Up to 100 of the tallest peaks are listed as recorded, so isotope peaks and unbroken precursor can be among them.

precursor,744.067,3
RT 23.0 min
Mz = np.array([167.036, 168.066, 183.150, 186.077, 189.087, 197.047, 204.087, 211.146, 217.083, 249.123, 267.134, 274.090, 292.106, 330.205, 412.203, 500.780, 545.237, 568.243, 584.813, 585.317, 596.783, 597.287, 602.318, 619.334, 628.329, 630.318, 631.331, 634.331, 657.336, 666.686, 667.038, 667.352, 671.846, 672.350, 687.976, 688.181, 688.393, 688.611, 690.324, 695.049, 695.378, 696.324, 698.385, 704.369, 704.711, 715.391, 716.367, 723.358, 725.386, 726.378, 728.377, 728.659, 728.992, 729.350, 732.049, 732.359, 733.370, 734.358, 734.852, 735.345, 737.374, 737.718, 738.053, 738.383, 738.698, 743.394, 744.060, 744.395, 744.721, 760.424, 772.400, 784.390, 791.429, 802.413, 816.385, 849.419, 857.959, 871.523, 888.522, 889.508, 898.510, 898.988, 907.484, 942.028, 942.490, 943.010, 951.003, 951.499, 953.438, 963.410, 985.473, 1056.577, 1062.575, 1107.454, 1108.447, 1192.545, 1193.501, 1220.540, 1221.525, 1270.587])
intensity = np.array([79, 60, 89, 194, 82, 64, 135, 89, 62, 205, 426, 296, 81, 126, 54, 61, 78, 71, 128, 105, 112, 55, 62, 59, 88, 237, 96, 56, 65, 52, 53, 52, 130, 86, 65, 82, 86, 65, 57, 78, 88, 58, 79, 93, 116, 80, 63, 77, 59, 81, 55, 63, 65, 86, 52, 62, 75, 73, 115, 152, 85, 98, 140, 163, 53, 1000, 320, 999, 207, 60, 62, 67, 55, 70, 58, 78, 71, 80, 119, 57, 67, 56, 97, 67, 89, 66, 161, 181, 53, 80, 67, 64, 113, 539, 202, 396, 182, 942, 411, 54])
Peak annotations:
| m/z | ion |
|---|---|
| 330.205 | y3 +PLT |
| 888.522 | y8 |
| 1062.575 | y10 +SS |
| 189.087 | b2 +TS |
| 568.243 | b5 +NHQ |
| 584.813 | b11^2 |
| 628.329 | b12^2 +S |
| 671.846 | b13^2 +S |
| 857.959 | b16^2 +PFK |
| 907.484 | b17^2 +V |
| 951.003 | b18^2 +S |
| 1056.577 | y20-NH3^2 |
| 791.429 | b7-H2O |
| 619.334 | b12-H2O^2 |
| 898.988 | b17-NH3^2 |
| 942.490 | b18-NH3^2 |
| 585.317 | b11^2+i |
| 672.350 | b13^2+i |
| 951.499 | b18^2+i |
Leading candidate: TSNHQKISSGKSSPFKVSPLT
How sure: very likely
Mods: none
Molecular formula: C97H160N28O32
Theoretical neutral mass: 2229.1753 Da
Bond coverage: 8 of 20
Observed mass: 2229.179 Da
Residues whose order the peaks leave open: T1-S2, N3-Q5, K6-K11, P14-K16, P19-T21

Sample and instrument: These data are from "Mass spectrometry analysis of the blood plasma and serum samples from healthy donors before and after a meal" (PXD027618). The sample analysed here came from Homo sapiens. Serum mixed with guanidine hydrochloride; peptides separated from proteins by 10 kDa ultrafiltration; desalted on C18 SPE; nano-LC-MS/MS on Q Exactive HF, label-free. The sample: material: blood serum; clinical group: healthy; extract: endogenous peptides (below 10 kDa ultrafiltrate, C18 desalted). Enzyme field: none; sample not digested. Data acquired on Q Exactive HF.